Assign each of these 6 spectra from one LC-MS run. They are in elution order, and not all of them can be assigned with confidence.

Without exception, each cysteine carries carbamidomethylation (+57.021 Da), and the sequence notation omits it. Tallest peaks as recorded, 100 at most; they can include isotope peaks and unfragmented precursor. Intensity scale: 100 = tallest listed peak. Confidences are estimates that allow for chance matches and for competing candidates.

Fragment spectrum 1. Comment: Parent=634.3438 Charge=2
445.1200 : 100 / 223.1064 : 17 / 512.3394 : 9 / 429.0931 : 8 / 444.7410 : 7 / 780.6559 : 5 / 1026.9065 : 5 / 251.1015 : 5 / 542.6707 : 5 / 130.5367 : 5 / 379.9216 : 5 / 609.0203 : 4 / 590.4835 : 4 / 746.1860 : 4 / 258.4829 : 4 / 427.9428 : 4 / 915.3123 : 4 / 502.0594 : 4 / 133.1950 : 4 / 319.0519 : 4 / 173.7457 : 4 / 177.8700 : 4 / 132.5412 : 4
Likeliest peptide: SYLQTYPFIK[Label:13C(6)15N(2)]
Est. probability: 35%
Runners-up: something else 65%
Interpreted peaks:
* 223.1064 = a2
* 251.1015 = b2
* 512.3394 = y4

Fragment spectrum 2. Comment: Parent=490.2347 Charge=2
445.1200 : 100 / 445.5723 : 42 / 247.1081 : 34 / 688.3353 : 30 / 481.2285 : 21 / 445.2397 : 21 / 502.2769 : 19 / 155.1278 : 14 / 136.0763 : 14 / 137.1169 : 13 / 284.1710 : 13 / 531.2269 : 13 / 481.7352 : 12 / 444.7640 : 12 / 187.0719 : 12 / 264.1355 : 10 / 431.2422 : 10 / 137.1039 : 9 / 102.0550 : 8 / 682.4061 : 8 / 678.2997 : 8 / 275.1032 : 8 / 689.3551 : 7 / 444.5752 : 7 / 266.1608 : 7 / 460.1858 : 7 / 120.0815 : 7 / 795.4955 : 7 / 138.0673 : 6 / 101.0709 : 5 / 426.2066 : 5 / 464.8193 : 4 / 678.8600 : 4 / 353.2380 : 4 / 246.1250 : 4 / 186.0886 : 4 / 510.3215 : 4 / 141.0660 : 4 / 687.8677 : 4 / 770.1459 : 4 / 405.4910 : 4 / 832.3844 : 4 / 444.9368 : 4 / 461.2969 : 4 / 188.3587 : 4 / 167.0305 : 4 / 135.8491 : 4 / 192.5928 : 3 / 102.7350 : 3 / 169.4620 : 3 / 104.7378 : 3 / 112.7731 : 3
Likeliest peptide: QYGEAFEK[Label:13C(6)15N(2)]
Est. probability: 99%
Formula: C38[13C]6H62N8[15N]2O15; Cleavages seen: 6 of 7; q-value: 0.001; Protein: Dihydrolipoyllysine-residue succinyltransferase component of 2-oxoglutarate dehydrogenase complex (sucB, P0AFG7); Protein's organism: Escherichia coli
Interpreted peaks:
* 101.0709 = a1
* 102.0550 = imm. E
* 120.0815 = imm. F
* 136.0763 = imm. Y
* 137.1169 = y1-H2O
* 155.1278 = y1
* 264.1355 = a2
* 266.1608 = y2-H2O
* 275.1032 = b2-NH3
* 284.1710 = y2
* 426.2066 = y7^2
* 431.2422 = y3
* 460.1858 = b4-H2O
* 481.2285 = prec-H2O^2
* 502.2769 = y4
* 531.2269 = b5-H2O
* 688.3353 = y6

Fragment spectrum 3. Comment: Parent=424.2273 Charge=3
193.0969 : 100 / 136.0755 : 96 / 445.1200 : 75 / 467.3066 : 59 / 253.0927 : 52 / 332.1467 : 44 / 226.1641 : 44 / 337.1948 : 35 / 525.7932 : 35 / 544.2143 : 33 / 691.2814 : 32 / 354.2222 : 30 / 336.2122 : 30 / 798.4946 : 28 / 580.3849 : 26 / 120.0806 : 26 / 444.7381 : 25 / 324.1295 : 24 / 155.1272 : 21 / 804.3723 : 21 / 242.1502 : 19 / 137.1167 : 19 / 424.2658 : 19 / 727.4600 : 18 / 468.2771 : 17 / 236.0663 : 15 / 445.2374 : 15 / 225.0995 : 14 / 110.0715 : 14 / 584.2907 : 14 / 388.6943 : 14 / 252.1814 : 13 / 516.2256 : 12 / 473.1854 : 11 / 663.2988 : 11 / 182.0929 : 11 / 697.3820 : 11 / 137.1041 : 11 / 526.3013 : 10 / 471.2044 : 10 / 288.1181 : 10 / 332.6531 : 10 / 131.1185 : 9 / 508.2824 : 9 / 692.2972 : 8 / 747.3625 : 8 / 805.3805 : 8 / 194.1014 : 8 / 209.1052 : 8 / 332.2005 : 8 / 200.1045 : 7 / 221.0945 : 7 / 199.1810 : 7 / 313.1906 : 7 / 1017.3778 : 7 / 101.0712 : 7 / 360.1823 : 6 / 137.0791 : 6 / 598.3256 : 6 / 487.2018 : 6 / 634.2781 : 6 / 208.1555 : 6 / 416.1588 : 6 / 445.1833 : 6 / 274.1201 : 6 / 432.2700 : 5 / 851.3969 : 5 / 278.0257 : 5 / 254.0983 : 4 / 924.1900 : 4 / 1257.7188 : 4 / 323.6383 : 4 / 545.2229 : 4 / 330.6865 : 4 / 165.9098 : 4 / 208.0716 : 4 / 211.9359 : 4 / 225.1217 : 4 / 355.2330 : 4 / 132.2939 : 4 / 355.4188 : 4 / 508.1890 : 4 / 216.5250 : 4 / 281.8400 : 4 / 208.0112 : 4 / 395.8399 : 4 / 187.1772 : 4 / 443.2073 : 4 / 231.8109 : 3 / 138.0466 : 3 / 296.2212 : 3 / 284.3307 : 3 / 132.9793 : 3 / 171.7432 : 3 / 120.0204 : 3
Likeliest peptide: GYDHAFLLQAK[Label:13C(6)15N(2)]
Est. probability: 99%
Formula: C53[13C]6H87N13[15N]2O16; Cleavages seen: 9 of 10; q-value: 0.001; Protein: Aldose 1-epimerase (galM, P0A9C3); Protein's organism: Escherichia coli
Interpreted peaks:
* 101.0712 = imm. Q
* 110.0715 = imm. H
* 120.0806 = imm. F
* 136.0755 = imm. Y
* 137.0791 = imm. Y+i
* 137.1167 = y1-H2O
* 155.1272 = y1
* 193.0969 = a2
* 194.1014 = a2+i
* 200.1045 = internal QA
* 208.1555 = y2-H2O
* 209.1052 = internal HA
* 221.0945 = b2
* 225.0995 = internal DH-CO
* 226.1641 = y2
* 242.1502 = internal LQ
* 253.0927 = internal DH
* 254.0983 = internal DH+i
* 324.1295 = internal DHA
* 336.2122 = y3-H2O
* 337.1948 = y3-NH3
* 354.2222 = y3
* 355.2330 = internal LLQ
* 416.1588 = internal YDH
* 467.3066 = y4
* 468.2771 = y8^2
* 525.7932 = y9^2
* 544.2143 = b5
* 545.2229 = b5+i
* 580.3849 = y5
* 598.3256 = y10-H2O^2
* 691.2814 = b6
* 727.4600 = y6
* 798.4946 = y7
* 804.3723 = b7
* 805.3805 = b7+i

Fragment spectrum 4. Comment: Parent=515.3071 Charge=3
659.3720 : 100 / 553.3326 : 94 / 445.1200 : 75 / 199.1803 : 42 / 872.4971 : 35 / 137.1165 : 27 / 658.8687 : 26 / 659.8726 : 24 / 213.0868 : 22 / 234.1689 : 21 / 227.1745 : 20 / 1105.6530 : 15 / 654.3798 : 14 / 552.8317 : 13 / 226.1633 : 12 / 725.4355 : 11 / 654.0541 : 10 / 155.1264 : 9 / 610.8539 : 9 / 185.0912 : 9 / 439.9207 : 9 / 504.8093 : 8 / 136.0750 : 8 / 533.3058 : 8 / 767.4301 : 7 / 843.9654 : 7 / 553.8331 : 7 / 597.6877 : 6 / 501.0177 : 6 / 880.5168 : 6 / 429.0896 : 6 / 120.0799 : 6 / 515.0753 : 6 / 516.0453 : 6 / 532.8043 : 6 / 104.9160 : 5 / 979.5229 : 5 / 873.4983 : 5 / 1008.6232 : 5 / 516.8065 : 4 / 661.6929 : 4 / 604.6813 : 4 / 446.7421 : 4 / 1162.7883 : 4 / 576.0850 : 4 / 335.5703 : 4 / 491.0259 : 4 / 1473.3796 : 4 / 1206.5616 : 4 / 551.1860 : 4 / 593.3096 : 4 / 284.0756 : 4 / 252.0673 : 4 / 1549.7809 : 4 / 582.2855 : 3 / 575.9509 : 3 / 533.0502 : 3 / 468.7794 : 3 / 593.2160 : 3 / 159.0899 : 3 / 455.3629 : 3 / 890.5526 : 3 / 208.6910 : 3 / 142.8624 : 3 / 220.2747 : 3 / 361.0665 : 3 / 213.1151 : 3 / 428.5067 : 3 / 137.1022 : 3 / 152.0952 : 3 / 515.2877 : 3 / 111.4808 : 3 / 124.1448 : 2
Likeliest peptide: ILPDPK[Label:13C(6)15N(2)]FGSELLAK[Label:13C(6)15N(2)]
Est. probability: 99%
Formula: C60[13C]12H118N12[15N]4O20; Cleavages seen: 8 of 13; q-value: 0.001; Protein: Small ribosomal subunit protein uS7 (rpsG, P66607); Protein's organism: Escherichia coli
Interpreted peaks:
* 120.0799 = imm. F
* 137.1165 = y1-H2O
* 155.1264 = y1
* 185.0912 = internal PD-CO
* 199.1803 = a2
* 213.0868 = internal PD
* 226.1633 = y2
* 227.1745 = b2
* 234.1689 = internal PK[Label:13C(6)15N(2)]
* 439.9207 = y12^3
* 504.8093 = y9^2
* 553.3326 = y10^2
* 553.8331 = y10^2+i
* 610.8539 = y11^2
* 659.3720 = y12^2
* 659.8726 = y12^2+i
* 725.4355 = y7
* 872.4971 = y8
* 873.4983 = y8+i
* 1008.6232 = y9
* 1105.6530 = y10

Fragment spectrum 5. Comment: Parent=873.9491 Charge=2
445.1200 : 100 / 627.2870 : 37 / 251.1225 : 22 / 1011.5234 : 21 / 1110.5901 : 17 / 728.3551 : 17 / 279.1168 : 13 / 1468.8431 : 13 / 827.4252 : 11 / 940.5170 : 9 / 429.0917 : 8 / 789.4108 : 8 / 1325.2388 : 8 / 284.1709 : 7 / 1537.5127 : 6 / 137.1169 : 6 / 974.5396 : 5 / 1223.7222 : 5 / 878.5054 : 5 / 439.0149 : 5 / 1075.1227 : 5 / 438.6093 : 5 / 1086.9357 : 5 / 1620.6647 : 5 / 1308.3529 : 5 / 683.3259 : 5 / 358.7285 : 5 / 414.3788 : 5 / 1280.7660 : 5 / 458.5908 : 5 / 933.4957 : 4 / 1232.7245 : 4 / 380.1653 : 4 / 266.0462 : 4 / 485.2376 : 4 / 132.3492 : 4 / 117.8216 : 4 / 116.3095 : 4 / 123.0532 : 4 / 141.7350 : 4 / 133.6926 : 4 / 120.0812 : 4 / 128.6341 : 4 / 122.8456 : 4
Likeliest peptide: MFTGSIVAIVTPMDEK[Label:13C(6)15N(2)]
Est. probability: 85%
Runners-up: something else 15%
Formula: C71[13C]6H127N15[15N]2O24S2; Cleavages seen: 6 of 15; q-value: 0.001; Protein: 4-hydroxy-tetrahydrodipicolinate synthase (dapA, P63944); Protein's organism: Escherichia coli
Interpreted peaks:
* 120.0812 = imm. F
* 137.1169 = y1-H2O
* 251.1225 = a2
* 279.1168 = b2
* 284.1709 = y2
* 380.1653 = b3
* 627.2870 = y5
* 789.4108 = b8-H2O
* 1011.5234 = y9
* 1110.5901 = y10

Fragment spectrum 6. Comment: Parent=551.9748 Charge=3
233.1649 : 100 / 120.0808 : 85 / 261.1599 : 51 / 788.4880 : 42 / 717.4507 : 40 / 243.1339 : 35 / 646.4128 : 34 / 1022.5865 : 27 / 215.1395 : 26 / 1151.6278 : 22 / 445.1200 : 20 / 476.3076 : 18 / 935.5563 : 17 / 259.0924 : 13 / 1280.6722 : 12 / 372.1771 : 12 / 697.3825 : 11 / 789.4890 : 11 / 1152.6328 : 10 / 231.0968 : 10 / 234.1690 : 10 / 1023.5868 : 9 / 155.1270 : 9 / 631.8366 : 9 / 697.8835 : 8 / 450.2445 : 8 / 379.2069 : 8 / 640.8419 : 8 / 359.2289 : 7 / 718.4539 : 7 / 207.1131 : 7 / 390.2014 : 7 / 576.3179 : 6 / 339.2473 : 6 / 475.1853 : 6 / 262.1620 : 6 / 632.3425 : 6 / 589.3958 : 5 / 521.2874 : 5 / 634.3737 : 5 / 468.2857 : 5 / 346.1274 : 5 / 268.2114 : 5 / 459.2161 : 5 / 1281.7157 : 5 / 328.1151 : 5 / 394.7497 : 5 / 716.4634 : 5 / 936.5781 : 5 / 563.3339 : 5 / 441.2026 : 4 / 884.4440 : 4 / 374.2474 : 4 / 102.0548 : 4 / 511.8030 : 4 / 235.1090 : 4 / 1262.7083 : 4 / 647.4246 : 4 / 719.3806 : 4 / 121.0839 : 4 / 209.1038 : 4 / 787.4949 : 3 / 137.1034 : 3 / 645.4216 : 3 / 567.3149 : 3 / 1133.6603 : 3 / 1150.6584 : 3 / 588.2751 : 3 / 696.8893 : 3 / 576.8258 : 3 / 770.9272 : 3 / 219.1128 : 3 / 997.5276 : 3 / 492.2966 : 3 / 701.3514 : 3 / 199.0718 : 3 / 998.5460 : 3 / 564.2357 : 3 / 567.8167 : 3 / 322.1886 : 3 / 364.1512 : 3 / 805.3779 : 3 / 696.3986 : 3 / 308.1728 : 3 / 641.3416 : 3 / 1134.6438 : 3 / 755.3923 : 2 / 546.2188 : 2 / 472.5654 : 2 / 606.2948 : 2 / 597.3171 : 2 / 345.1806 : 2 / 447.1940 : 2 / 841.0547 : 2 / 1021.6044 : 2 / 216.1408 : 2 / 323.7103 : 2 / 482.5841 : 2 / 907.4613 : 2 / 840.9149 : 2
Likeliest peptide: LFLEESFAAGLHALK[Label:13C(6)15N(2)]
Est. probability: 99%
Formula: C72[13C]6H120N16[15N]2O21; Cleavages seen: 13 of 14; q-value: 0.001; Protein: Phosphoserine aminotransferase (serC, Q8XEA7); Protein's organism: Escherichia coli
Interpreted peaks:
* 102.0548 = imm. E
* 120.0808 = imm. F
* 121.0839 = imm. F+i
* 155.1270 = y1
* 207.1131 = internal SF-CO
* 209.1038 = internal HA
* 215.1395 = internal LE-CO
* 216.1408 = internal LE-CO+i
* 219.1128 = internal FA
* 231.0968 = internal EE-CO
* 233.1649 = a2
* 234.1690 = a2+i
* 235.1090 = internal SF
* 243.1339 = internal LE
* 259.0924 = internal EE
* 261.1599 = b2
* 262.1620 = b2+i
* 268.2114 = y2
* 308.1728 = internal GLH
* 322.1886 = internal LHA
* 323.7103 = y6^2
* 328.1151 = internal EES-H2O
* 339.2473 = y3
* 346.1274 = internal EES
* 359.2289 = y7^2
* 364.1512 = internal ESF
* 372.1771 = internal LEE
* 374.2474 = b3
* 379.2069 = internal AGLH
* 390.2014 = internal FLE
* 394.7497 = y8^2
* 468.2857 = y9^2
* 476.3076 = y4
* 511.8030 = y10^2
* 567.3149 = y11-H2O^2
* 567.8167 = y11-H2O^2+i
* 576.3179 = y11^2
* 589.3958 = y5
* 631.8366 = y12-H2O^2
* 632.3425 = y12-H2O^2+i
* 640.8419 = y12^2
* 641.3416 = y12^2+i
* 646.4128 = y6
* 697.3825 = y13^2
* 697.8835 = y13^2+i
* 701.3514 = b6-H2O
* 717.4507 = y7
* 718.4539 = y7+i
* 788.4880 = y8
* 789.4890 = y8+i
* 935.5563 = y9
* 1022.5865 = y10
* 1023.5868 = y10+i
* 1151.6278 = y11
* 1152.6328 = y11+i
* 1280.6722 = y12

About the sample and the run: The biological material was derived from Escherichia coli. The study combines massively parallel reporter assays, DNA affinity chromatography with SILAC mass spectrometry, and information-theoretic modelling to dissect bacterial promoters in Escherichia coli. Promoter DNA regions, such as those of dgoR and purT, are used as baits to identify the transcription factors that bind them, with scrambled DNA as a control. The enzyme used for digestion was trypsin. Mass spectrometer LTQ Orbitrap Elite, fragmentation HCD.